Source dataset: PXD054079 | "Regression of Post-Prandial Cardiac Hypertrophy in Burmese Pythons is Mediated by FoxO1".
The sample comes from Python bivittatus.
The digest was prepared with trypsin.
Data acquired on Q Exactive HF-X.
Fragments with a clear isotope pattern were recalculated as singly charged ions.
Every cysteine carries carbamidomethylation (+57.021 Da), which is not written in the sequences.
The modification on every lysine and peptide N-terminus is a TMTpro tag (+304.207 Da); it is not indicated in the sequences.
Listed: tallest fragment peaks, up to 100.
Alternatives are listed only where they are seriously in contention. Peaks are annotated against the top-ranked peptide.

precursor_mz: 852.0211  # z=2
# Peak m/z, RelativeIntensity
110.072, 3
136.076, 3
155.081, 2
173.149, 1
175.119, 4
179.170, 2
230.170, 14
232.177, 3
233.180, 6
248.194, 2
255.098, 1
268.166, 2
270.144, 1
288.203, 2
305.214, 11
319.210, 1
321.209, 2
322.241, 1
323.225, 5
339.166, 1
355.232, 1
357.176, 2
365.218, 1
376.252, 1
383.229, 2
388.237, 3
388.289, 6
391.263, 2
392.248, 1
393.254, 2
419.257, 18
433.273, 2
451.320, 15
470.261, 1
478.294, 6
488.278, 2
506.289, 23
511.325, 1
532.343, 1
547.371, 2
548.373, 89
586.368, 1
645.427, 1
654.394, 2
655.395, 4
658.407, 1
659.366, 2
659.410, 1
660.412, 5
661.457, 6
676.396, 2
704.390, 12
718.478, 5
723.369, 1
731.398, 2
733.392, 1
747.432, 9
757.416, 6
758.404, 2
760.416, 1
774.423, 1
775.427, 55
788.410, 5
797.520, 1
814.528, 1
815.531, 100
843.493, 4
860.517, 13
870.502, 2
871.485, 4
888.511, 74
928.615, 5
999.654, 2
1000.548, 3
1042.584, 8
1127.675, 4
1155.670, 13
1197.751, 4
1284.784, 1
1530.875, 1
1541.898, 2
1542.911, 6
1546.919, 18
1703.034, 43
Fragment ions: y1 +K (451.320); y2 +P (548.373); y3 +L (661.457); y4 +G (718.478); y5 +P (815.531); y6 +I (928.615); y7 +A (999.654); y9 +PT (1197.751); y10 +S (1284.784); b1 +N (419.257); b2 +S (506.289); b4 +PT (704.390); b5 +A (775.427); b6 +I (888.511); b8 +PG (1042.584); b9 +L (1155.670); b2-H2O (488.278); b5-H2O (757.416); b5-NH3 (758.404); b6-H2O (870.502); b6-NH3 (871.485); a1 (391.263); a2 (478.294); a4 (676.396); a5 (747.432); a6 (860.517); a9 (1127.675); precursor (1703.034); int. PG (155.081); int. IPG (268.166); int. PTA (270.144); int. SPTA (357.176); int. PGLP (365.218); int. PTAI (383.229); whole tag (305.214)
Candidates, best first:
* NSPTAIPGLPK 0.99
Mods: only the fixed ones
Elemental formula: C65[13C]14H133N15[15N]4O21
Monoisotopic mass: 1702.0275 Da
Precursor error: +0.1 ppm
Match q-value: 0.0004
Source protein: Regulator of chromosome condensation (RCC1, A0A9F5MZB8)
Protein positions: 340-350
Order taken from the database: P3-T4